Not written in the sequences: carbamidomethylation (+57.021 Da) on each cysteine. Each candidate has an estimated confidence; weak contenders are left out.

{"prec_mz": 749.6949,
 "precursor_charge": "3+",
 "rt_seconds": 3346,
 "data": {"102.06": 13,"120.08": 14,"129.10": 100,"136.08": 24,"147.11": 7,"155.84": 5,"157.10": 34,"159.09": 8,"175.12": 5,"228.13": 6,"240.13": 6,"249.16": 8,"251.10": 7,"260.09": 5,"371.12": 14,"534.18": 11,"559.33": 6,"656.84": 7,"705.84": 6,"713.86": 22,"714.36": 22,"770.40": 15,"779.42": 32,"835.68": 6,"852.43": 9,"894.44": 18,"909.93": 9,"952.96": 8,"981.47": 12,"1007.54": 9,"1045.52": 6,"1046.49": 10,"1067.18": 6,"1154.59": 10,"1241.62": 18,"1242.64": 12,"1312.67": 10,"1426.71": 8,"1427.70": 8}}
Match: GVEGSDYINASFIDGYRQQK (low); alternatively GVEGSDYINASFLDGYRQQK (low)
Observed mass: 2246.063 Da
Ions assigned, taking the likeliest candidate:
* 102.06 = immonium E
* 120.08 = immonium F
* 129.10 = a2
* 136.08 = immonium Y
* 147.11 = y1
* 157.10 = b2
* 228.13 = internal IN
* 260.09 = internal GSD
* 559.33 = y4
* 656.84 = y11++
* 713.86 = y12++
* 714.36 = y12++ iso1
* 770.40 = y13++
* 779.42 = y6
* 894.44 = y7
* 952.96 = y16++
* 981.47 = y17++
* 1007.54 = y8
* 1154.59 = y9
* 1241.62 = y10
* 1312.67 = y11
* 1426.71 = y12
* 1427.70 = y12 iso1

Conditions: The study covers Mus musculus and Rattus norvegicus. Proteins were subjected to digestion with trypsin.